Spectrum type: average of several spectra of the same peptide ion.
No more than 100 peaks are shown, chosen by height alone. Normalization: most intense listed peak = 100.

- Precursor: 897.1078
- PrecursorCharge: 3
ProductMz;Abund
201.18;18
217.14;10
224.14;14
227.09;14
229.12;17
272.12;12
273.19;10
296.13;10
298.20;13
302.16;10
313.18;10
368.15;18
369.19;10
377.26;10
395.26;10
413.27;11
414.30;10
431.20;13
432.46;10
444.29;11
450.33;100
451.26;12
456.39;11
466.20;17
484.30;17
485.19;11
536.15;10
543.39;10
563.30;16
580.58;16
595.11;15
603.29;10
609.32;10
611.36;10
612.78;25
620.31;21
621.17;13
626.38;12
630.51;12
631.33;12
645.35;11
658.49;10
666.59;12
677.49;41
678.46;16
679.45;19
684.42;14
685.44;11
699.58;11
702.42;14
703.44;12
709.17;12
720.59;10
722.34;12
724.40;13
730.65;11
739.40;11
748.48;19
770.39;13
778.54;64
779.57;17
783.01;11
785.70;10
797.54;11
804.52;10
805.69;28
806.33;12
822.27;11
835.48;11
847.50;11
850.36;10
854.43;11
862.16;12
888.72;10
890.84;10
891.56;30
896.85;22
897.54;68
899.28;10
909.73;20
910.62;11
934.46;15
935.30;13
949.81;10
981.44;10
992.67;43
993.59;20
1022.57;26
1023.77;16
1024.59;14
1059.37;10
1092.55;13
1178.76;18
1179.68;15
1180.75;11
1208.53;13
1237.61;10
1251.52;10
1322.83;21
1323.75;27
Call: EVTTAEAYSWTQGSWTLTGGL(+6)PEAK
Reliability: high
Calculated monoisotopic mass: 2688.3015 Da | Intensity explained: 25% | Cleavages seen: 9 of 24 | Order not shown by the fragments: E1-V2, A5-A7, Y8-Q12, G13-S14, T16-L17, G19-L21, P22-K25
Ions assigned: 201.18: a2 or y2-NH3, 229.12: b2, 413.27: b4-H2O, 431.20: b4, 444.29: y4, 484.30: b5-H2O, 677.49: y7, 678.46: y7 M+1, 684.42: b7-H2O or b12²⁺, 702.42: b7, 778.54: y8, 779.57: y8 M+1, 847.50: b8-H2O, 934.46: b9-H2O, 992.67: y10, 993.59: y10 M+1, 1178.76: y11, 1179.68: y11 M+1, 1322.83: y13

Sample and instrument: The sample was taken from Escherichia coli. Fragmentation by HCD. Fragment m/z values are accurate only to about 0.5.